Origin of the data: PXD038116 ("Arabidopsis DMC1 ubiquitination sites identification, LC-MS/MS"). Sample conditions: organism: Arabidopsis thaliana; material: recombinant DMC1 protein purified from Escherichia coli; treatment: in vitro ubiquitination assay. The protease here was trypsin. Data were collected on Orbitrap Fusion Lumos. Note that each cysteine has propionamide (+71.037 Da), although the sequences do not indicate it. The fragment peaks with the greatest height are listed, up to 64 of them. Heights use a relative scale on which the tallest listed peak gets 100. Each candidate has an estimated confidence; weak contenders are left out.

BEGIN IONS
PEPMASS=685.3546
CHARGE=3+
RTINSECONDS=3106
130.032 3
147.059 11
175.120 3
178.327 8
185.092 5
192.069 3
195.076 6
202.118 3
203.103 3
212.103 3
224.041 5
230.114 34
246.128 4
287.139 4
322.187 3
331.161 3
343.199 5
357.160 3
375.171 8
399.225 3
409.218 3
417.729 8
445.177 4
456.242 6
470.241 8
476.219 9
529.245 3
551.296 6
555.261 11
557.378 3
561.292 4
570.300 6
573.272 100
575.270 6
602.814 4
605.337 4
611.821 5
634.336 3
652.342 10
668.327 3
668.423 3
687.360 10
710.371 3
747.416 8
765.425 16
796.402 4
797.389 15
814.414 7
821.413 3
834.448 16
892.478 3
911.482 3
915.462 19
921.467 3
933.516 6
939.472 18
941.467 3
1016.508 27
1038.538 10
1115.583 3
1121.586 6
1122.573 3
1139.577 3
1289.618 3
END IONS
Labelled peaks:
  375.171 y3 +N[Ammonia-loss]MK
  476.219 y4 +T
  573.272 y5 +P
  287.139 y5 2+
  814.414 y7 +QL
  915.462 y8 +T
  1016.508 y9 +T
  1115.583 y10 +V
  1289.618 y11 +C
  230.114 b2 +TQ
  343.199 b3 +L
  551.296 b5 +AH
  652.342 b6 +T
  765.425 b7 +L
  939.472 b8 +C
  470.241 b8 2+
  1038.538 b9 +V
  1139.577 b10 +T
  570.300 b10 2+
  357.160 y3-H2O
  555.261 y5-H2O
  796.402 y7-H2O
  797.389 y7-NH3
  212.103 b2-H2O
  634.336 b6-H2O
  747.416 b7-H2O
  921.467 b8-H2O
  1121.586 b10-H2O
  1122.573 b10-NH3
  561.292 b10-H2O 2+
  611.821 b11-H2O 2+
  202.118 a2
  911.482 a8
  185.092 TT-H2O internal
  203.103 TT internal
  322.187 LAH internal
  331.161 TTQ internal
What it could be:
- TQLAHTLCVTTQLPTN[Ammonia-loss]MK: 70%
Neutral mass: 2053.042 Da